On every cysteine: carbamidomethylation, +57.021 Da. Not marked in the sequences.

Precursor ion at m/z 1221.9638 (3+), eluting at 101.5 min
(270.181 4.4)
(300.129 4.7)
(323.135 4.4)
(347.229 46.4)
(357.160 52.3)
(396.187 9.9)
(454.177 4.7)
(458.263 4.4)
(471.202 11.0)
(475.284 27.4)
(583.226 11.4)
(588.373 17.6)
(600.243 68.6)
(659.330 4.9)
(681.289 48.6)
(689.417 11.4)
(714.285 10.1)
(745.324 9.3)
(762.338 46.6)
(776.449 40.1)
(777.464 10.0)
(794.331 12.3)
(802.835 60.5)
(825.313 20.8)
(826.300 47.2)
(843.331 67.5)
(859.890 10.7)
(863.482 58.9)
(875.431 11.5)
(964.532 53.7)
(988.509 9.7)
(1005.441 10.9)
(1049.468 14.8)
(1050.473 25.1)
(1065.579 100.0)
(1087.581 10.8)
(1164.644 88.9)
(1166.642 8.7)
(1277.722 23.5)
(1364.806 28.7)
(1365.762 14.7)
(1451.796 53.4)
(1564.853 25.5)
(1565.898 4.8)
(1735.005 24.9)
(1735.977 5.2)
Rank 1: ENPMQNEPTTYNNALLVGLLSSLVTTSSTLQSLK [high, 90%]
Molecular formula: C158H263N41O56S
Calculated mass: 3662.8713 Da
Precursor error: -0.5 ppm
Intensity explained: 66%
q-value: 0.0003
Observed mass: 3662.870 Da
Annotated peaks: y_10 1065.58, y_11 1164.64, b_5 600.24, b_7 843.33, y_8 863.48, y_9 964.53, y_14 1451.80, int(PMQ) 357.16, b_7-NH3 826.30, y_3 347.23, y_7 776.45, y_4 475.28, y_12 1277.72, b_7-H2O 825.31, y_5 588.37, y_6 689.42, int(NPMQ) 471.20, b_6 714.29, int(NNA) 300.13, b_4-H2O 454.18, b_3-H2O 323.14, int(LVG) 270.18, y_4-NH3 458.26

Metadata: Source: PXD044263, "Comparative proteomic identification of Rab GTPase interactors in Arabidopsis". Material from Arabidopsis thaliana was analysed. Experimental condition: strain: Col-0; material: roots; treatment: naphthyl acetic acid; dose: 5 µM; time: 3 days after treatment (17 days growth); medium: 0.3x Murashige and Skoog, 1% sucrose, liquid; extract: anti-GFP co-immunoprecipitation of crosslinked microsomes. Digestion: trypsin. MS used: Q Exactive.